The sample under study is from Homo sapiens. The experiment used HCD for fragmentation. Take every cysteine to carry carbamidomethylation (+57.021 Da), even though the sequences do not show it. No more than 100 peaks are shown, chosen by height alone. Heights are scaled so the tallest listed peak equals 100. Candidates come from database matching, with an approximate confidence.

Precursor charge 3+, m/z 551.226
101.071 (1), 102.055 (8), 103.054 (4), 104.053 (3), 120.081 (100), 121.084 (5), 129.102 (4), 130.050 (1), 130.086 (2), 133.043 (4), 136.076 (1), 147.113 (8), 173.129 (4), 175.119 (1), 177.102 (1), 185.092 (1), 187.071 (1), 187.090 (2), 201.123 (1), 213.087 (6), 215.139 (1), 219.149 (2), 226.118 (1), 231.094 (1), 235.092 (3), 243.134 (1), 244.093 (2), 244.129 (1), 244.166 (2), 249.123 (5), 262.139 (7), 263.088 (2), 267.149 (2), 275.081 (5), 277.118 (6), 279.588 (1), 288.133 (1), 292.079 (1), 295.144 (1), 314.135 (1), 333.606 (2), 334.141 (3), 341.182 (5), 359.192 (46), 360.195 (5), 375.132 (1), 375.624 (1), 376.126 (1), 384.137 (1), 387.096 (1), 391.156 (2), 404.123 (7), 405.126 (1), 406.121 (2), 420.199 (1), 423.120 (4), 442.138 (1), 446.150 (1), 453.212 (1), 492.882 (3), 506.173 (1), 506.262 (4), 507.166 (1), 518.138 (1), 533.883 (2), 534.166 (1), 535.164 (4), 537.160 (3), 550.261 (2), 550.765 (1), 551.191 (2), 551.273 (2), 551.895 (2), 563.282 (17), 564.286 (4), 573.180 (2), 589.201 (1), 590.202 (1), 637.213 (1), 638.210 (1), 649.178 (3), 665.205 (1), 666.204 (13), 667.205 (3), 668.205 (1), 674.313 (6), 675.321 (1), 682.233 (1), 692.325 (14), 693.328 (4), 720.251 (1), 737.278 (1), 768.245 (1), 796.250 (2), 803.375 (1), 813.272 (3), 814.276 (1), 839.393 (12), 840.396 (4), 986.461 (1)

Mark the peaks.
y1 (147.113), y2 (262.139), y3 (359.192), y4 (506.262), y5 (563.282), y6 (692.325), y7 (839.393), y7++ (420.199), y8 (986.461), b2 (263.088), b3 (423.120), b4 (537.160), b5 (666.204), b6 (813.272), y1-H2O (129.102), y1-NH3 (130.086), y2-H2O (244.129), y3-H2O (341.182), y6-H2O (674.313), b5-NH3 (649.178), b6-NH3 (796.250), a2 (235.092), a5 (638.210), internal-PD-CO (185.092), internal-EG (187.071), internal-PD (213.087), internal-NE (244.093), internal-EF-CO (249.123), internal-FF-CO (267.149), internal-CN (275.081), internal-EF (277.118), internal-MC (292.079), internal-FF (295.144), internal-FEG (334.141), internal-CNE (404.123), internal-MCN (406.121), internal-MCNE (535.164), internal-CNEF (551.191), immonium E (102.055), immonium M (104.053), immonium F (120.081), immonium C(cam) (133.043), immonium F 13C (121.084), y3 13C (360.195), internal-CNE 13C (405.126), y5 13C (564.286), b5 13C (667.205), b5 13C2 (668.205), y6-H2O 13C (675.321), y6 13C (693.328), b6 13C (814.276), y7 13C (840.396)

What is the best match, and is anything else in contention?
MMCNEFFEGFPDK [secure]

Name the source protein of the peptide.
Protein S100-A4 (S100A4, P26447), residues 84 to 96.

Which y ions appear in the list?
y1, y2, y3, y4, y5, y6, y7 and y8.

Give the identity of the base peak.
The ion immonium F gives the peak at m/z 120.081; it corresponds to the immonium ion of phenylalanine.